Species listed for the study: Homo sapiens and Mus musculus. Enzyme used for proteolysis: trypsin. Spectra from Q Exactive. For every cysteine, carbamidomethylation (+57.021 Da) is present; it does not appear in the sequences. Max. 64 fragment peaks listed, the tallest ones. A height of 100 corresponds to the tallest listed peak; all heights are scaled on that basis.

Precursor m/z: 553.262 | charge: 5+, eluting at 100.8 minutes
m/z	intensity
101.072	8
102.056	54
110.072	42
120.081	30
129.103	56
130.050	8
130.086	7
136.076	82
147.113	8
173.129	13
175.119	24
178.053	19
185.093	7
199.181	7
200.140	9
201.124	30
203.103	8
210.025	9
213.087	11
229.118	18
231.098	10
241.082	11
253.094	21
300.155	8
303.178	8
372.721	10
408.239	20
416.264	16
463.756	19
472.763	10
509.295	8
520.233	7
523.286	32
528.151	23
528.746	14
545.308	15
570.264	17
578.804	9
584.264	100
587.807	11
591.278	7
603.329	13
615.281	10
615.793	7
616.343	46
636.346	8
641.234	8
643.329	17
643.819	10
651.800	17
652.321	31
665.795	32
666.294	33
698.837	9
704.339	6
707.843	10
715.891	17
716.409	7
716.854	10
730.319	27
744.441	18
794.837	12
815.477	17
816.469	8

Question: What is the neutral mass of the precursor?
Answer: Subtract 1.00728 from the m/z and multiply the result by 5: 2761.274 Da.

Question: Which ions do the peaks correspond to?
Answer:
101.072  Q immonium
102.056  E immonium
110.072  H immonium
136.076  Y immonium
175.119  y1
200.140  int. AK
201.124  int. DL-CO
203.103  int. ET-CO
213.087  int. ET-H2O
229.118  int. DL
231.098  int. ET
253.094  b2
300.155  y5-NH3^2
303.178  y2
372.721  y6^2
408.239  y7^2
416.264  y3
463.756  y8-H2O^2
472.763  y8^2
520.233  b8^2
523.286  y9^2
528.151  b4
545.308  y4
578.804  y10-H2O^2
584.264  b9^2
587.807  y10^2
616.343  y5
641.234  b5
643.329  y11-H2O^2
643.819  y11-NH3^2
652.321  y11^2
665.795  b10^2
666.294  b10^2 iso1
707.843  y12-H2O^2
716.854  y12^2
730.319  b11^2
744.441  y6
794.837  b12^2
815.477  y7

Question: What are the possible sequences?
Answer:
#1 HDCDLLREQYEEETEAKAELQR (0.99)